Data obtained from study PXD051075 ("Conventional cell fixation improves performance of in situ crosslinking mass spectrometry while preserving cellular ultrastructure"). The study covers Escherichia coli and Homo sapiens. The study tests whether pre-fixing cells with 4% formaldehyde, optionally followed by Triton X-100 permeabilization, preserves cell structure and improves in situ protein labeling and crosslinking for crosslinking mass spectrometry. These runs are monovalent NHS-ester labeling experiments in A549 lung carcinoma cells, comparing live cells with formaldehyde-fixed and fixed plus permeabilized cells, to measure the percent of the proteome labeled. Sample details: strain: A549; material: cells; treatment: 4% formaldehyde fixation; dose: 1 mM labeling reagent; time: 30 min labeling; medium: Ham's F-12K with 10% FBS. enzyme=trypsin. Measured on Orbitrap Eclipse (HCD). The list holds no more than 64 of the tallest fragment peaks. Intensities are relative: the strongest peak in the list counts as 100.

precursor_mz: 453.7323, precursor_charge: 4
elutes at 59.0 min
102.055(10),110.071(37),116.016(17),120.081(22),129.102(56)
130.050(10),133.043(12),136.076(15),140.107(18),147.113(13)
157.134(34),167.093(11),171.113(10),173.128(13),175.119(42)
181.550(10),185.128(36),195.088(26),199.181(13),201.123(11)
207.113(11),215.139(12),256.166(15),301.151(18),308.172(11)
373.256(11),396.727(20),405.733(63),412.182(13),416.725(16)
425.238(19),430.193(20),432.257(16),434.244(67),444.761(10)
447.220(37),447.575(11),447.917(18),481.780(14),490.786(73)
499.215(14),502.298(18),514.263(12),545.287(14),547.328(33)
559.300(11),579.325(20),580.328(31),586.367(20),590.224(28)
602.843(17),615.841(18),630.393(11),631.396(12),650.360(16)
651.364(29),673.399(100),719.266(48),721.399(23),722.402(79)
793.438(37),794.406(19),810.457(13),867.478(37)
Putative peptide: KGDEC[Carbamidomethyl]ELLGHSK[Propionyl]NIR 80%
Explained peaks: y1+ = 175.12; y4+ = 586.37; y5+ = 673.40; y6+ = 810.46; y6++ = 405.73; y7+ = 867.48; y7++ = 434.24; y8++ = 490.79; y9++ = 547.33; b3+ = 301.15; b4+ = 430.19; b5+ = 590.22; b6+ = 719.27; y6-NH3+ = 793.44; y6-H2O++ = 396.73; y7-H2O++ = 425.24; y8-H2O++ = 481.78; y10-H2O++ = 602.84; b4-H2O+ = 412.18; internal-GH-CO = 167.09; internal-LG = 171.11; internal-GH = 195.09; internal-LGH = 308.17; immonium E = 102.06; immonium H = 110.07; immonium C(cam) = 133.04